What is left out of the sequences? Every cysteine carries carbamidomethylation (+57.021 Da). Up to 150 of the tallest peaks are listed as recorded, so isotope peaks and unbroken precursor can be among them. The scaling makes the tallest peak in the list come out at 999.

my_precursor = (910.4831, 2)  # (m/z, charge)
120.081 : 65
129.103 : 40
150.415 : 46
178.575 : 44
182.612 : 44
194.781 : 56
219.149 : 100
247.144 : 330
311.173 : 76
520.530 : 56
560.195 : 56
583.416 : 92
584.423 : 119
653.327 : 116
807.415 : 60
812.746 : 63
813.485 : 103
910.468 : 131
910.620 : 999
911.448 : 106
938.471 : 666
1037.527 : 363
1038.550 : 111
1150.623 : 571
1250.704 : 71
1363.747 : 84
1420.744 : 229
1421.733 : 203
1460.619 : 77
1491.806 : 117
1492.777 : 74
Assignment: QTVAGNVLVGSYAALSNR
Posterior probability: 90%
Other contenders: none
PTMs: none
Matched intensity: 42%
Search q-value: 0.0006
Observed mass: 1818.952 Da
Residues whose order the peaks leave open: Q1-V3, N6-V7, G10-R18
Peak annotations: 938.471 = y9 | 1037.527 = y10 | 1150.623 = y11 | 1363.747 = y13 | 1420.744 = y14 | 1491.806 = y15 | 311.173 = b3-H2O | 653.327 = b7-NH3

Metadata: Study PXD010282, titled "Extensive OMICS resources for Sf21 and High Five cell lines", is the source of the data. Species in the dataset: Spodoptera frugiperda and Trichoplusia ni. Sample details: strain: High Five; material: cells; extract: tryptic peptides, high pH reversed-phase prefractionated; method: MaxQuant Andromeda peak list, HCD FTMS. Proteins were proteolysed with trypsin. Peaks come from MaxQuant's processed lists, in which most multiply charged fragments are given as 1+.